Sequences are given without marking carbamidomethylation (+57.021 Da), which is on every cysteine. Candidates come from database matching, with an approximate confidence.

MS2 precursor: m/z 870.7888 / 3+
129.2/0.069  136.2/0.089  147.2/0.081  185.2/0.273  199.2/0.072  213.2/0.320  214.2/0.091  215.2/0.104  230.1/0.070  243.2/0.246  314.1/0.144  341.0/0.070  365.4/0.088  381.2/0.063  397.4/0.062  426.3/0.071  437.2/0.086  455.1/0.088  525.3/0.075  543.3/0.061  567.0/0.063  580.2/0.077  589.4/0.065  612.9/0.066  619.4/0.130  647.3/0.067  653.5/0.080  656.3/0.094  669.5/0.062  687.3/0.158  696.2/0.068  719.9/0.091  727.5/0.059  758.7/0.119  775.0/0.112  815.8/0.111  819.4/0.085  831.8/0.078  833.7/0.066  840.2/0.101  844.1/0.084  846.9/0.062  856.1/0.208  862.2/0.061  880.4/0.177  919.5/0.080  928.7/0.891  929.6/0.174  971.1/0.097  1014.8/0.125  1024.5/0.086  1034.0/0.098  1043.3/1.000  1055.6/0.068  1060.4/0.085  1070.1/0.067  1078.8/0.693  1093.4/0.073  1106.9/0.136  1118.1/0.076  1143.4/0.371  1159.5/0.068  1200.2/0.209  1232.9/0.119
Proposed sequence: VILEAGGDPELANDRGQTPLAGAAFK
Reliability: 99%
Intensity explained: 54%
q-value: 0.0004
Residues whose order the peaks leave open: V1-I2, G7-D8, L11-R15, G16-L20, A21-A23, A24-F25
Peaks accounted for:
1043.3  y21++
928.7  y18++
1078.8  y22++
1143.4  y23++
213.2  b2+
185.2  a2+
880.4  y17++
619.4  y18+++
1014.8  y20++
1232.9  b25++
815.8  y16++
1034.0  y21-H2O++
365.4  y3+
455.1  b4+
437.2  b4-H2O+
1024.5  b20++
1060.4  y11+
147.2  y1+
129.2  y1-H2O+
727.5  a8+

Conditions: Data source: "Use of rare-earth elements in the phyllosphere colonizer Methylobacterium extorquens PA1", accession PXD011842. The sample was prepared from Methylorubrum extorquens PA1. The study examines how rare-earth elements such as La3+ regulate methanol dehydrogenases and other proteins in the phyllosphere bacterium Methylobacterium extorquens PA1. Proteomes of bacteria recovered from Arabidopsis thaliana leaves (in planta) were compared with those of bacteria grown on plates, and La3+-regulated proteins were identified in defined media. Experimental condition: strain: PA1; material: bacterial cells. Peptides were generated by digestion with trypsin. Peptides were fragmented with HCD and the spectra were recorded on Orbitrap Fusion. Low-resolution MS/MS; allow 0.5 m/z on fragment masses.